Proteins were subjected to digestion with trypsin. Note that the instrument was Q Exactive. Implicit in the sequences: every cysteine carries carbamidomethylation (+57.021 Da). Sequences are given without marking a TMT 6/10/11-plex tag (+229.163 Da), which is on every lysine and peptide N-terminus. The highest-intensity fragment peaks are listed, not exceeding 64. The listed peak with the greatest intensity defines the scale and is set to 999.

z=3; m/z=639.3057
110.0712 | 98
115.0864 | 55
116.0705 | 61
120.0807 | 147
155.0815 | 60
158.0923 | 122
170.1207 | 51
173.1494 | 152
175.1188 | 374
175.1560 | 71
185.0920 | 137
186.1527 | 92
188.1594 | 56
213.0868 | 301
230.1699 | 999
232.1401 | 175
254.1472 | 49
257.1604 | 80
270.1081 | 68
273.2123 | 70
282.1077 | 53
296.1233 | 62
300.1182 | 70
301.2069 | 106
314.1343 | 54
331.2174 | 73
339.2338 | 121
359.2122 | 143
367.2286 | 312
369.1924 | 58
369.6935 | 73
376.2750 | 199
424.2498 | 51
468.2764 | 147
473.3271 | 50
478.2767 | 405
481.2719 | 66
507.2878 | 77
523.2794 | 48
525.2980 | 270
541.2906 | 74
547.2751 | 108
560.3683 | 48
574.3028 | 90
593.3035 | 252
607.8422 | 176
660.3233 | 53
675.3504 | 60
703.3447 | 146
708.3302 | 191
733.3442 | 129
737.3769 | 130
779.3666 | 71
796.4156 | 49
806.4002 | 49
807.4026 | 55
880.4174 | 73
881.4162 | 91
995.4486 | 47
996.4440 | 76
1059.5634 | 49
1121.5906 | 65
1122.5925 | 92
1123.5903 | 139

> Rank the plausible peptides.
HTGPN(deam)SPDTAN(deam)DGFVR
Match probability: 0.98

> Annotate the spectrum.
110.0712 = imm H; 120.0807 = imm F; 158.0923 = y1-NH3; 175.1188 = y1; 230.1699 = cleaved tag; 254.1472 = b3-H2O 2+; 257.1604 = y2-NH3; 270.1081 = GPN(deam) internal; 282.1077 = PN(deam)S-H2O internal; 296.1233 = PDT-H2O internal; 300.1182 = PN(deam)S internal; 314.1343 = PDT internal; 339.2338 = a1; 367.2286 = b1; 369.1924 = b5 2+; 468.2764 = b2; 478.2767 = y4; 507.2878 = b3-H2O; 525.2980 = b3; 593.3035 = y5; 708.3302 = y6; 737.3769 = b5; 779.3666 = y7; 806.4002 = b6-H2O; 880.4174 = y8; 995.4486 = y9